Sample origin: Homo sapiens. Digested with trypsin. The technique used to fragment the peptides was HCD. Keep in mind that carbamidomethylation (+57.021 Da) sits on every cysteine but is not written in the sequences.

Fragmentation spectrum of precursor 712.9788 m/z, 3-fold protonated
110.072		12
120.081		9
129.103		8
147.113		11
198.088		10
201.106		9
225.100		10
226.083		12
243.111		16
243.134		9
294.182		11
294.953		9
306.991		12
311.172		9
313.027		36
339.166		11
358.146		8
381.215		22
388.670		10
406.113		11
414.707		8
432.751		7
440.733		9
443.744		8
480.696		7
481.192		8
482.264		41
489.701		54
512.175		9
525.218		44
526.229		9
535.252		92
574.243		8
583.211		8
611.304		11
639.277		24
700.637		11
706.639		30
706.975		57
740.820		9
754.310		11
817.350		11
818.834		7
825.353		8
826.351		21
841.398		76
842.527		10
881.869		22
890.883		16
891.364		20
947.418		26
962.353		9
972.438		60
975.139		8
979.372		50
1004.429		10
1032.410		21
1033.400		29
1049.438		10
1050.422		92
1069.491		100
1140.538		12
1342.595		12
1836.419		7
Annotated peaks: 147.113 (y1 +K), 294.182 (y2 +F), 381.215 (y3 +S), 482.264 (y4 +T), 611.304 (y5 +E), 841.398 (y7 +ET), 972.438 (y8 +M), 1069.491 (y9 +P), 535.252 (y9^2), 1140.538 (y10 +A), 1342.595 (y12 +SD), 826.351 (y15^2 +GDH), 890.883 (y16^2 +E), 947.418 (y17^2 +L), 1004.429 (y18^2 +N), 243.111 (b2 +QN), 129.103 (y1-H2O), 817.350 (y15-H2O^2), 881.869 (y16-H2O^2), 225.100 (b2-H2O), 226.083 (b2-NH3), 339.166 (b3-NH3), 639.277 (b6-H2O), 388.670 (b7-H2O^2), 979.372 (b9-NH3), 489.701 (b9-H2O^2), 1049.438 (b10-H2O), 1050.422 (b10-NH3), 525.218 (b10-H2O^2), 574.243 (b11-NH3^2), 754.310 (b14-H2O^2), 818.834 (b15-H2O^2), 706.639 (prec-H2O^3), 706.975 (prec-NH3^3), 243.134 (internal-LE), 358.146 (internal-PME), 110.072 (H immonium), 120.081 (F immonium)
Best hit: QNLEGDHSDAPMETETSFK as its M+1 isotope [probable]
PTMs: none
Elemental formula: C88H134N24O36S
Calculated mass: 2134.9113 Da
Share of listed intensity explained: 78%
Bonds covered: 14 of 18
Taxon: Homo sapiens